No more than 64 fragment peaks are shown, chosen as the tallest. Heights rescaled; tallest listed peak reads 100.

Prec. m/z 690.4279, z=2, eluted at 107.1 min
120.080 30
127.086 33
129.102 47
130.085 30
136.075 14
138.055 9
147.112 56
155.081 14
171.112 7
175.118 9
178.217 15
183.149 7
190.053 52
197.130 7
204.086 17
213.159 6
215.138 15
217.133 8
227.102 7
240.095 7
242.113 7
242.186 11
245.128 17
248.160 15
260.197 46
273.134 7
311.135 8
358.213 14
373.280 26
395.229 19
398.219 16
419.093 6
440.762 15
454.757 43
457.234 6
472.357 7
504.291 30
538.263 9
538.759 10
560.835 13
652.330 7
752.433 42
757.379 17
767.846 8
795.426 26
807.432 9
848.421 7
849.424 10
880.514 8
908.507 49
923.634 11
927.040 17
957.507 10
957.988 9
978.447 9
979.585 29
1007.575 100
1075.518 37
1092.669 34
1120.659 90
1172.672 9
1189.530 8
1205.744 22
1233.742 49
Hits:
1. NWRPQLLVLLK: 99%
PTMs: none | Chemical formula: C66H110N18O14 | Calculated mass: 1378.8449 Da | Precursor error: -2.6 ppm | Bonds covered: 6 of 10 | Order not shown by the fragments: N1-R3, P4-L6
Labelled peaks:
b8: 1007.58
b9: 1120.66
y1: 147.11
b7: 908.51
b10: 1233.74
y1-H2O: 129.10
y2: 260.20
b7++: 454.76
a9: 1092.67
b8++: 504.29
y1-NH3: 130.09
a8: 979.59
y3: 373.28
b6: 795.43
a10: 1205.74
b6++: 398.22
b9++: 560.84
y2-H2O: 242.19
y8: 923.63
a7: 880.51
a2: 273.13
LV internal: 213.16
b3: 457.23

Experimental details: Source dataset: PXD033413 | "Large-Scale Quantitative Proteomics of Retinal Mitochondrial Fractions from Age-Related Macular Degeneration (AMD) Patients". Sampled organism(s): Homo sapiens. Experimental condition: material: retinal pigment epithelium, organelle-enriched fraction; clinical group: early AMD (Minnesota Grading System stage 2). Cleavage enzyme: trypsin. The mass spectrometer used for acquisition was Orbitrap Fusion Lumos.